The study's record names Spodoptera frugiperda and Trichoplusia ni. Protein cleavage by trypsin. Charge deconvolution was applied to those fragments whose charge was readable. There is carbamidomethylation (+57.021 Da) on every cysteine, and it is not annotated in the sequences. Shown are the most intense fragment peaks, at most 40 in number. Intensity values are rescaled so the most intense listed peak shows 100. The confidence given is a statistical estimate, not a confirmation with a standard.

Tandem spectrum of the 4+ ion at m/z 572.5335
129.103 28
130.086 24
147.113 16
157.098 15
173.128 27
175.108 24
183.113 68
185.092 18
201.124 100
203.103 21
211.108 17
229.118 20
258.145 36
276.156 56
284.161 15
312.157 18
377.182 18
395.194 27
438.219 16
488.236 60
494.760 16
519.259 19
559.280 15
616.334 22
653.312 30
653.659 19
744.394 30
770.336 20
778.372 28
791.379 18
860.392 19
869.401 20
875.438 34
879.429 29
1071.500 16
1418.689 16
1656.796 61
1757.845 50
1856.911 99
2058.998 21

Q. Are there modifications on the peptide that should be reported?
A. None.

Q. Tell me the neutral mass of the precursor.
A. 2286.105 Da [(m/z − 1.00728) × 4].

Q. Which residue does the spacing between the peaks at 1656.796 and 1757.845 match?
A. The gap comes to 101.049. The residue that fits is threonine (T), residue mass 101.048.

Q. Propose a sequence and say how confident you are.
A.
- EVTTVTTHIDSDIMQKPDEK (confidence 99%)

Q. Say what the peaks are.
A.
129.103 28 y1-H2O
130.086 24 y1-NH3
147.113 16 y1
157.098 15 none
173.128 27 none
175.108 24 int(TT-CO)
183.113 68 none
185.092 18 int(TT-H2O)
201.124 100 a2
203.103 21 int(TT)
211.108 17 b2-H2O
229.118 20 b2
258.145 36 y2-H2O
276.156 56 y2
284.161 15 none
312.157 18 b3-H2O
377.182 18 none
395.194 27 none
438.219 16 y7++
488.236 60 y4
494.760 16 y8++
519.259 19 y13+++
559.280 15 none
616.334 22 y5
653.312 30 y11++
653.659 19 none
744.394 30 y6
770.336 20 none
778.372 28 y13++
791.379 18 none
860.392 19 none
869.401 20 none
875.438 34 y7
879.429 29 y15++
1071.500 16 none
1418.689 16 y12
1656.796 61 y14
1757.845 50 y15
1856.911 99 y16
2058.998 21 y18

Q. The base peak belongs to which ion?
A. The peak at m/z 201.124 is assigned to a2, which represents the first 2 residues (EV), charge 1+, minus CO.

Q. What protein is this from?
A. Nesprin-1-like isoform X1 (LOC113497210, A0A7E5VVT2, Trichoplusia ni), residues 12904 to 12923.

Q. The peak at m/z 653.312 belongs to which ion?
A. The ion at m/z 653.312 is y11++, corresponding to the last 11 residues (DSDIMQKPDEK), charge 2+.